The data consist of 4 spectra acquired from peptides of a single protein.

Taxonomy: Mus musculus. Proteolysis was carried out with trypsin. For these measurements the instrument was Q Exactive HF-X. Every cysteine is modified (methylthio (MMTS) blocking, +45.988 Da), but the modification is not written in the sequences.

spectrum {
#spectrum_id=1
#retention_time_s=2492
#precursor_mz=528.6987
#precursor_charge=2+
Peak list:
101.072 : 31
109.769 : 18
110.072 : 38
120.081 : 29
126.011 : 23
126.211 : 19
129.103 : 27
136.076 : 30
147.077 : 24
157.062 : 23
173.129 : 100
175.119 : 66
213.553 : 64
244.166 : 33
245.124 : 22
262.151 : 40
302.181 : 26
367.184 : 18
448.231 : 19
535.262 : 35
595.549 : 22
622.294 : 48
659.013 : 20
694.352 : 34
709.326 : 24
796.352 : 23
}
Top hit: [-17.0265]-QCSSSSWSR
Chance of being right: 0.99
Peak labels:
175.119	y1
262.151	y2
448.231	y3
535.262	y4
622.294	y5
709.326	y6
796.352	y7
245.124	y2-NH3
101.072	imm. Q

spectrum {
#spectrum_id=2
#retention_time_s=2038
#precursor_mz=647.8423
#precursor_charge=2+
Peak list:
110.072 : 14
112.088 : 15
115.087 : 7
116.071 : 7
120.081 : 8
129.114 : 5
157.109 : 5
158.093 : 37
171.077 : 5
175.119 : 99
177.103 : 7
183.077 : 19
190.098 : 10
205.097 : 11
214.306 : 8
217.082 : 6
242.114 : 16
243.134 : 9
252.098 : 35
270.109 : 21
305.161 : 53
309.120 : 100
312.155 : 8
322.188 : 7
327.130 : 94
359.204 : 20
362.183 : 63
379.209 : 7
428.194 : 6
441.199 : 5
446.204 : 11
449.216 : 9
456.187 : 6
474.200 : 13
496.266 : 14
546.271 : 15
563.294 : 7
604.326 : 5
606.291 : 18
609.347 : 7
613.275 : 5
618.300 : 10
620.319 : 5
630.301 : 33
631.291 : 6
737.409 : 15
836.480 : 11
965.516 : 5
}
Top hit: ESLEVQIHPSR
Chance of being right: 0.99
Peak labels:
175.119	y1
359.204	y3
496.266	y4
609.347	y5
737.409	y6
836.480	y7
965.516	y8
217.082	b2
157.109	y1-H2O
158.093	y1-NH3
312.155	b3-H2O
441.199	b4-H2O
379.209	int QIH
110.072	imm. H
112.088	imm. R-NH3
129.114	imm. R

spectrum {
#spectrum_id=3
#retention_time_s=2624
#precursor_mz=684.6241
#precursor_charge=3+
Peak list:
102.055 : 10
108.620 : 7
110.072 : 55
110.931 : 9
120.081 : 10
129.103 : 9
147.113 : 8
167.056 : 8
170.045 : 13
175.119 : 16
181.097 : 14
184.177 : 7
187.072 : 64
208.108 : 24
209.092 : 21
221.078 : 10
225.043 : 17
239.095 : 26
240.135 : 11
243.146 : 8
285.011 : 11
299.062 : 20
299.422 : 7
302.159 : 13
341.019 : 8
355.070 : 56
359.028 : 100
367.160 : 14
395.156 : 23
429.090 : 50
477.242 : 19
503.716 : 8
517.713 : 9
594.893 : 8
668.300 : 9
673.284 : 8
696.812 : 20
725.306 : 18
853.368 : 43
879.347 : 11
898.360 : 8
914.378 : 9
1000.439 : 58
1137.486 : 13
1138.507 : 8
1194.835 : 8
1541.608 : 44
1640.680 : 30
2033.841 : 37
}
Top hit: QPGEVCGPTHFQCVSTNR
Chance of being right: 0.99
Peak labels:
175.119	y1
477.242	y4
725.306	y6
853.368	y7
1000.439	y8
1137.486	y9
668.300	y11²⁺
696.812	y12²⁺
1541.608	y13
1640.680	y14
208.108	b2-H2O
209.092	b2-NH3
395.156	b4-NH3
517.713	b10-H2O²⁺
187.072	int GE
102.055	imm. E
110.072	imm. H
120.081	imm. F

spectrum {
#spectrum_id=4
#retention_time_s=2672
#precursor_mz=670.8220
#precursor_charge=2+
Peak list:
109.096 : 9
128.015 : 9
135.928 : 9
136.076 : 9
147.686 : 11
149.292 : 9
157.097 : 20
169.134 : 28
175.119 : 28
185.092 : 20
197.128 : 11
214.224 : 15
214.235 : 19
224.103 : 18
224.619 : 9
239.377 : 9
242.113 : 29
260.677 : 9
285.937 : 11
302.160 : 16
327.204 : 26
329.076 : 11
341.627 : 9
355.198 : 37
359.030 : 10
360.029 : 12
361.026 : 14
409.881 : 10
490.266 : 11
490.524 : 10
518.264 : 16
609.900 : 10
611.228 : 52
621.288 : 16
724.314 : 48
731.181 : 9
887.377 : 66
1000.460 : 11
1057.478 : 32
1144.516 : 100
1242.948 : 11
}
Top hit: VPSGLYLGTCER
Chance of being right: 0.99
Peak labels:
175.119	y1
611.228	y5
724.314	y6
887.377	y7
1000.460	y8
1057.478	y9
1144.516	y10
621.288	y11²⁺
197.128	b2
169.134	a2
157.097	int PS-CO
185.092	int PS
224.103	int PSG-H2O
242.113	int PSG
355.198	int PSGL
518.264	int PSGLY
136.076	imm. Y

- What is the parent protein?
  Basement membrane-specific heparan sulfate proteoglycan core protein (Hspg2, Q05793).